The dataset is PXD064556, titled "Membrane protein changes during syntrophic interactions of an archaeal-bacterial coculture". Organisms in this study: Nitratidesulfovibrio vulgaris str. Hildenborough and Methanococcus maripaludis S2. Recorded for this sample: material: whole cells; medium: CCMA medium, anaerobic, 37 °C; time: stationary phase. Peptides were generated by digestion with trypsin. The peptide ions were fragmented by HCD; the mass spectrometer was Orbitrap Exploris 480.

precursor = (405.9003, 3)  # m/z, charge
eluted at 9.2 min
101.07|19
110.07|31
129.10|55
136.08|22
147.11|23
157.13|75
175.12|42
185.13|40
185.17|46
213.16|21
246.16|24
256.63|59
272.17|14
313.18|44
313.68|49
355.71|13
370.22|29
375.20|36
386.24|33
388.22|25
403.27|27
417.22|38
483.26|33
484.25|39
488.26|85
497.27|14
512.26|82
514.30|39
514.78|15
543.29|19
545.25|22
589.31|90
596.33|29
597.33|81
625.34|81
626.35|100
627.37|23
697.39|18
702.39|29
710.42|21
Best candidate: KGTVQLTANQR (very high)
Mods: none
Elemental formula: C50H90N18O17
Calculated monoisotopic mass: 1214.6731 Da
Precursor error: +4.9 ppm
Share of listed intensity explained: 27%
Cleavages seen: 6 of 10
Protein: Ribosome maturation protein SDO1 (MMP0250, Q6M0M0)
Position in protein: 82-92
Organism: Methanococcus maripaludis
Precursor neutral mass: 1214.679 Da
Annotation: 175.12 -> y1; 417.22 -> y3; 488.26 -> y4; 589.31 -> y5; 702.39 -> y6; 386.24 -> b4; 514.30 -> b5; 497.27 -> b5-NH3; 710.42 -> b7-H2O; 355.71 -> b7-H2O^2; 101.07 -> imm. Q